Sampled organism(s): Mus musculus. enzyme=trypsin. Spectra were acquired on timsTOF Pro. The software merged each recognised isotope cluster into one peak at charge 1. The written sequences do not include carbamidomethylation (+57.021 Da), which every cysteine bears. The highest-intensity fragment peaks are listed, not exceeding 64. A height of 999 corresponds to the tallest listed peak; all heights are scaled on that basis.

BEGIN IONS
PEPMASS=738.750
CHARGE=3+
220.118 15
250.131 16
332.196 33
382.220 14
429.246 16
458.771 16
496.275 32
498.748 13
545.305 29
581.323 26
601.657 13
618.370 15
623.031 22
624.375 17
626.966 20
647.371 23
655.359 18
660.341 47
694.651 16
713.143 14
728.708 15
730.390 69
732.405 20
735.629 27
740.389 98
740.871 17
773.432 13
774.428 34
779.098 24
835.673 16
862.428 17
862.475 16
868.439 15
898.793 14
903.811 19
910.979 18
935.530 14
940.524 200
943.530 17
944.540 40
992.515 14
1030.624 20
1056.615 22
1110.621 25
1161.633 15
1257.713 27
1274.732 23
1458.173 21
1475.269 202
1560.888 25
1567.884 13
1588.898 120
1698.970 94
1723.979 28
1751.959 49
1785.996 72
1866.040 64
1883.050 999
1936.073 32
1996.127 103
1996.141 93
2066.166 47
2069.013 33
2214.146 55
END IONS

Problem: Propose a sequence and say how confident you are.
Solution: FALPSPQHILGLPIGQHIYL (99%)

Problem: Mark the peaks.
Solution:
| m/z | ion |
|---|---|
| 332.196 | b3 |
| 429.246 | b4 |
| 496.275 | b9^2 |
| 545.305 | y4 |
| 581.323 | b11^2 |
| 660.341 | internal-PSPQHI |
| 730.390 | y6 |
| 940.524 | y8 |
| 1110.621 | y10 |
| 1161.633 | b11 |
| 1257.713 | b12-NH3 |
| 1274.732 | b12 |
| 1698.970 | y15 |
| 1785.996 | y16 |
| 1866.040 | y17-NH3 |
| 1883.050 | y17 |
| 1996.141 | y18 |